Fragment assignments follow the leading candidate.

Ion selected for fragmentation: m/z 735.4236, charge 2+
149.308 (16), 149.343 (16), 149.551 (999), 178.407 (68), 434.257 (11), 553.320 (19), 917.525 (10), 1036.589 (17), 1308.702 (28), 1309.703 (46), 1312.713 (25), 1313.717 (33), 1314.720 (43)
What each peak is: y4 = 553.320; y9 = 1036.589; b1 +(tmtpro)-E = 434.257; b6 = 917.525
Best match: (tmtpro)-ELGLAEHQLR
Posterior probability: 60%

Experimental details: Sample origin: Homo sapiens. Experimental condition: strain: HCT116; material: cell lysate; extract: soluble fraction after 48-58 °C heat gradient; multiplexed treatments: water control, O-acetyl-ADP-ribose, ADP-ribose, nicotinamide, NAD, AMP (1 mM each). For digestion, trypsin was used. The measurements used Orbitrap Fusion Lumos as the mass spectrometer and HCD for fragmentation.